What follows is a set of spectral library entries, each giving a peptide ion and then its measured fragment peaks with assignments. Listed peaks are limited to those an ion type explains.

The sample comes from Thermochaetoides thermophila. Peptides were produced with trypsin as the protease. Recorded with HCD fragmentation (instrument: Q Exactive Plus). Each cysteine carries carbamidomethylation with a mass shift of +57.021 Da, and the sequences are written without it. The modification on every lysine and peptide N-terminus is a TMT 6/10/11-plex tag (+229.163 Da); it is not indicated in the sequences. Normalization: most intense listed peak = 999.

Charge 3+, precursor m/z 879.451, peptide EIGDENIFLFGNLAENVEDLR
120.08[393] imm(F)
175.12[84] y1
226.08[22] int EN-H2O
230.17[37] whole tag
233.16[65] int IF-CO
244.09[26] int EN
261.16[55] int IF
285.15[25] int GNL
288.20[331] y2
319.14[60] int FGN
359.21[40] b1
403.23[54] y3
432.22[30] int LFGN
472.30[44] b2
529.32[40] b3
532.27[50] y4
631.34[43] y5
644.34[162] b4
728.36[25] y6-NH3
745.38[130] y6
773.39[151] b5
856.41[38] y7-H2O
859.43[30] a6
874.42[195] y7
887.43[999] b6
945.46[439] y8
972.51[76] a7
982.50[26] b7-H2O
983.49[23] b7-NH3
1000.51[587] b7
1058.54[93] y9
1119.59[31] a8
1147.58[311] b8
1172.59[94] y10
1212.58[62] y11-NH3
1229.61[278] y11
1260.66[140] b9
1359.65[57] y12-NH3
1376.68[189] y12
1489.76[57] y13
1636.82[25] y14
Posterior probability: 99%

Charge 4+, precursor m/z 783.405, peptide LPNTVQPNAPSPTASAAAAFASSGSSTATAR
120.08[259] imm(F)
175.12[89] y1
185.09[53] int PS
212.10[171] int PN
230.17[121] whole tag
283.14[197] int PNA
343.25[179] b1
467.22[55] int PNAPS
554.35[93] b3
606.32[97] y6
637.39[155] b4-H2O
655.40[477] b4
693.35[121] y7
726.47[93] a5
750.37[392] y8
754.46[496] b5
837.41[320] y9
854.53[80] a6
882.52[999] b6
906.43[63] y10-H2O
924.44[591] y10
995.47[406] y11
1142.54[290] y12
1164.65[189] b9
1213.58[151] y13
1284.61[95] y14
1355.66[70] y15
Posterior probability: 99%

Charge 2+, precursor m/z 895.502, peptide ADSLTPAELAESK
230.17[509] whole tag
273.21[55] a1
298.14[30] int PAE
301.21[125] b1
376.27[155] y1
416.23[449] b2
463.31[327] y2
475.27[31] a3
503.27[246] b3
588.35[160] a4
592.35[147] y3
598.34[35] b4-H2O
616.35[388] b4
663.39[192] y4
689.40[117] a5
699.39[124] b5-H2O
717.40[705] b5
745.40[42] y12²⁺
776.47[191] y5
885.49[85] b7
886.50[330] precursor-H2O²⁺
905.51[119] y6
976.55[67] y7
986.54[30] a8
1014.53[220] b8
1055.58[30] y8-H2O
1073.60[999] y8
1127.61[117] b9
1174.65[253] y9
1198.65[91] b10
1287.73[70] y10
1327.69[116] b11
1374.77[222] y11
1414.73[41] b12
1489.79[80] y12
Posterior probability: 99%